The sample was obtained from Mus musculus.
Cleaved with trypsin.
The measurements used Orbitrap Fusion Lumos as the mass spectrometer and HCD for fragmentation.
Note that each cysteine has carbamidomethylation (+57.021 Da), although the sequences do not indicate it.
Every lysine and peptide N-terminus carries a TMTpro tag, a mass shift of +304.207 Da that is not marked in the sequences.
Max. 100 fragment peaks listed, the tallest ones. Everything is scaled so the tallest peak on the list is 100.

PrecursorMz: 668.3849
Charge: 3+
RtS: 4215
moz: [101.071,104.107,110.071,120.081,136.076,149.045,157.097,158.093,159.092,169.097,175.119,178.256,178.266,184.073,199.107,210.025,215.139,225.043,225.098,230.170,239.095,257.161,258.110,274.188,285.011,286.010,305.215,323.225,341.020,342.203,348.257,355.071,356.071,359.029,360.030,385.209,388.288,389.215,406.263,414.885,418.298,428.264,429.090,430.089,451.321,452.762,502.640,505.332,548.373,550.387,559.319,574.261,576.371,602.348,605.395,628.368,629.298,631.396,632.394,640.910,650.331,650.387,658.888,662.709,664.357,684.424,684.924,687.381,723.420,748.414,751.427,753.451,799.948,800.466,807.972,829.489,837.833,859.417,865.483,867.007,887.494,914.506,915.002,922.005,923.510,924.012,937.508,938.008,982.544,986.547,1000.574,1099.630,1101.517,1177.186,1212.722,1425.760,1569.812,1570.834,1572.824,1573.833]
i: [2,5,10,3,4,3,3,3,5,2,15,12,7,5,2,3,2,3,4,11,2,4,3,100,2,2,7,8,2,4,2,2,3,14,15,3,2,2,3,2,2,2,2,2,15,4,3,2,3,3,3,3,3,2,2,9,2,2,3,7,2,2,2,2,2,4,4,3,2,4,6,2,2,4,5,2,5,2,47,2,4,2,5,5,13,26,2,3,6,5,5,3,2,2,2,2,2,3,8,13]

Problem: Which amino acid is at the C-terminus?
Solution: R (arginine).

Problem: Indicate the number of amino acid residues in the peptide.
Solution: 15 residues long.

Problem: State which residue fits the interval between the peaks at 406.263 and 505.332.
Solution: Difference 99.069, in line with valine (V) (residue mass 99.068).

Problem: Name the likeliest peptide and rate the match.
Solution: {"TVAGDRLWLQGIDVR": "99%"}

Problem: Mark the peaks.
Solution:
175.119  y1
274.188  y2
389.215  y3
559.319  y5
687.381  y6
800.466  y7
986.547  y8
1099.630  y9
628.368  y10(2+)
406.263  b1
505.332  b2
576.371  b3
748.414  b5
452.762  b6(2+)
602.348  b8(2+)
658.888  b9(2+)
751.427  b11(2+)
807.972  b12(2+)
865.483  b13(2+)
158.093  y1-NH3
257.161  y2-NH3
887.494  b6-NH3
1000.574  b7-NH3
548.373  a3
662.709  precursor-NH3(3+)
385.209  int(GIDV)
101.071  immonium Q
159.092  immonium W
305.215  whole tag

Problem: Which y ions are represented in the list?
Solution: y1, y2, y3, y5, y6, y7, y8, y9 and y10.

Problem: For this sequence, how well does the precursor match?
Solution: Calc. m/z 668.3834, error +2.2 ppm.

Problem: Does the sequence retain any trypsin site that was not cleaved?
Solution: Number missed: 1, directly after R6.